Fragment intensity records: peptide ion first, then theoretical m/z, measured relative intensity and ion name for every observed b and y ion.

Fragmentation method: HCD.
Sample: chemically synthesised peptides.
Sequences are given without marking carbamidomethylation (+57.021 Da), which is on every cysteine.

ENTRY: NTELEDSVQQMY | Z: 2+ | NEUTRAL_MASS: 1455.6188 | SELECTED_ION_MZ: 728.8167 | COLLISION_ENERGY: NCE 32
Peak m/z, Relative, Annotation
182.081, 999, y1
216.098, 502, b2
313.122, 368, y2
345.140, 248, b3
458.225, 212, b4
587.267, 157, b5
702.294, 91, b6
789.326, 169, b7
870.366, 157, y7
888.395, 133, b8
END

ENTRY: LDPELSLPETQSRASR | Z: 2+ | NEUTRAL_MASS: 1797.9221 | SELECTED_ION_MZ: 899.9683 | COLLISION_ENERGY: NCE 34
Peak m/z, Relative, Annotation
175.119, 63, y1
262.151, 7, y2
326.171, 12, b3
333.188, 16, y3
455.214, 25, b4
516.265, 54, y9++
568.298, 12, b5
572.807, 19, y10++
616.323, 17, y11++
655.330, 14, b6
672.865, 81, y12++
737.386, 11, y13++
768.414, 21, b7
785.913, 999, y14++
805.427, 20, y7
1031.523, 86, y9
1144.607, 10, y10
1231.639, 26, y11
1344.723, 8, y12
END

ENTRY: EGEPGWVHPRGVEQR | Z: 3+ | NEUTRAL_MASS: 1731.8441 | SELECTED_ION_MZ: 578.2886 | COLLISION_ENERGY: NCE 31
Peak m/z, Relative, Annotation
187.071, 55, b2
303.178, 82, y2
316.114, 18, b3
421.236, 122, y7++
489.765, 175, y8++
539.299, 189, y9++
632.339, 118, y10++
660.850, 340, y11++
709.376, 999, y12++
773.897, 21, y13++
802.408, 59, y14++
END

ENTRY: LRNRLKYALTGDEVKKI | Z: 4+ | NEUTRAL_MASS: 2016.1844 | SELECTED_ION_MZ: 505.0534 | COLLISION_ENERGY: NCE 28
Peak m/z, Relative, Annotation
132.102, 349, y1
244.184, 75, y4++
260.197, 91, y2
308.705, 106, y5++
366.219, 79, y6++
376.905, 53, b9+++
388.292, 111, y3
394.729, 104, y7++
410.587, 51, b10+++
429.595, 47, b11+++
445.253, 72, y8++
467.937, 204, b12+++
487.360, 74, y4
508.312, 80, b8++
510.951, 64, b13+++
564.854, 174, b9++
615.378, 79, b10++
629.371, 217, b16+++
635.374, 999, y16+++
643.888, 57, b11++
682.893, 61, y12++
701.402, 311, b12++
765.923, 226, b13++
788.451, 140, y7
815.457, 71, b14++
879.505, 56, b15++
END

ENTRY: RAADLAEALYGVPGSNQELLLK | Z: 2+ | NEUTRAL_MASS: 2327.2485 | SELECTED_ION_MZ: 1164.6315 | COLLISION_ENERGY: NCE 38
Peak m/z, Relative, Annotation
147.113, 228, y1
228.146, 25, b2
260.197, 282, y2
299.183, 44, b3
373.281, 143, y3
414.210, 645, b4
486.365, 113, y4
527.294, 55, b5
566.293, 38, b11++
598.331, 75, b6
615.408, 36, y5
727.373, 324, b7
798.410, 204, b8
857.431, 16, b17++
911.495, 247, b9
1074.558, 175, b10
1086.581, 13, y21++
1098.615, 172, y10
1131.579, 464, b11
1230.648, 999, b12
1384.722, 54, b14
1471.754, 41, b15
1585.797, 40, b16
1713.855, 14, b17
1842.898, 38, b18
END

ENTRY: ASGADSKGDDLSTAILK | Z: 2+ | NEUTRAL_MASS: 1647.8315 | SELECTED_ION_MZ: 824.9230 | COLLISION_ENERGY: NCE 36
Peak m/z, Relative, Annotation
147.113, 808, y1
159.076, 225, b2
216.098, 369, b3
260.197, 999, y2
287.135, 166, b4
373.281, 266, y3
402.162, 209, b5
444.318, 178, y4
452.686, 67, b10++
489.194, 88, b6
509.228, 164, b11++
545.366, 117, y5
552.744, 39, b12++
580.830, 66, y11++
603.268, 49, b13++
617.289, 136, b7
624.346, 50, y12++
632.398, 162, y6
674.310, 73, b8
681.859, 34, y13++
745.482, 119, y7
745.888, 52, y15++
789.337, 114, b9
860.509, 71, y8
904.364, 409, b10
1017.448, 213, b11
1032.557, 456, y10
1104.480, 84, b12
1160.652, 98, y11
1205.528, 73, b13
1247.684, 89, y12
1276.565, 190, b14
1362.711, 70, y13
1389.649, 45, b15
1433.748, 14, y14
END

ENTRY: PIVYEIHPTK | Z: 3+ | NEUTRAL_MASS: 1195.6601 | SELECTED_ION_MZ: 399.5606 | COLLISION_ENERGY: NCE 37
Peak m/z, Relative, Annotation
147.113, 260, y1
173.110, 10, y3++
211.144, 500, b2
241.640, 44, y4++
248.160, 329, y2
298.182, 21, y5++
310.213, 245, b3
345.213, 999, y3
444.235, 19, y7++
473.276, 58, b4
475.261, 16, b8++
482.272, 164, y4
595.356, 95, y5
602.318, 68, b5
724.399, 182, y6
887.462, 212, y7
986.531, 27, y8
END

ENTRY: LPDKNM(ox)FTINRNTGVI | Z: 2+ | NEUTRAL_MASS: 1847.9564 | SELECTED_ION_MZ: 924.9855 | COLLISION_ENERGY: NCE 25
Peak m/z, Relative, Annotation
211.144, 62, b2
326.171, 64, b3
454.266, 192, b4
568.309, 75, b5
659.383, 56, y6
673.848, 29, b11++
715.344, 80, b6
730.869, 131, b12++
762.404, 344, y13++
773.426, 190, y7
781.393, 165, b13++
809.904, 174, b14++
819.917, 212, y14++
859.438, 999, b15++
862.413, 72, b7
868.443, 715, y15++
886.510, 126, y8
963.460, 58, b8
987.558, 175, y9
1076.544, 72, b9
1134.627, 136, y10
1281.662, 51, y11
1395.705, 178, y12
1638.827, 28, y14
END

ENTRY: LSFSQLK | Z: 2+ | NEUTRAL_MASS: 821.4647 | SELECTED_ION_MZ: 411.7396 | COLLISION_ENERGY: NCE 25
Peak m/z, Relative, Annotation
147.113, 27, y1
201.123, 292, b2
260.197, 48, y2
311.682, 72, y5++
355.198, 13, y6++
388.255, 28, y3
475.287, 203, y4
563.282, 23, b5
622.356, 839, y5
709.388, 999, y6
END

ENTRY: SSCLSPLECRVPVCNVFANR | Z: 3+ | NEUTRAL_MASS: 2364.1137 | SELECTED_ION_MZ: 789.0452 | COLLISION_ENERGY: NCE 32
Peak m/z, Relative, Annotation
175.071, 34, b2
175.119, 39, y1
289.162, 7, y2
335.102, 159, b3
360.199, 15, y3
448.186, 47, b4
490.243, 4, y8++
507.267, 36, y4
535.218, 49, b5
538.769, 17, y9++
606.336, 13, y5
666.354, 16, y11++
720.379, 20, y6
743.363, 14, b13++
745.355, 5, b7
746.369, 138, y12++
810.890, 75, y13++
867.432, 44, y14++
880.400, 46, b15++
880.409, 46, y7
915.959, 999, y15++
959.475, 661, y16++
979.478, 9, y8
1016.017, 197, y17++
1076.531, 82, y9
1096.032, 43, y18++
1175.599, 14, y10
1289.598, 7, b11
END

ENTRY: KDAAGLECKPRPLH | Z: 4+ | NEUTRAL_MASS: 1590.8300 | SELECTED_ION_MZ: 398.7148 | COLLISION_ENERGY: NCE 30
Peak m/z, Relative, Annotation
156.077, 616, y1
193.605, 10, b4++
244.129, 75, b2
269.161, 19, y2
303.169, 285, y7+++
310.187, 192, y5++
315.166, 234, b3
346.183, 47, y8+++
366.214, 100, y3
374.235, 153, y6++
383.878, 199, y9+++
386.203, 101, b4
402.885, 213, y10+++
426.564, 194, y11+++
443.225, 778, b5
450.243, 147, y12+++
454.250, 815, y7++
479.594, 37, b13+++
488.586, 198, y13+++
518.771, 851, y8++
522.315, 49, y4
556.309, 235, b6
575.313, 185, y9++
603.824, 588, y10++
619.367, 999, y5
639.343, 418, y11++
674.861, 9, y12++
685.352, 34, b7
747.462, 118, y6
907.493, 36, y7
1036.536, 12, y8
END

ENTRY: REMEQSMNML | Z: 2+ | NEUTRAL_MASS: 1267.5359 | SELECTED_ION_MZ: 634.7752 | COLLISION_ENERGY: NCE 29
Peak m/z, Relative, Annotation
132.102, 89, y1
263.142, 169, y2
417.191, 65, b3
503.708, 54, b8++
546.234, 122, b4
569.228, 278, b9++
674.293, 299, b5
761.325, 347, b6
892.365, 380, b7
1006.408, 999, b8
1137.449, 169, b9
END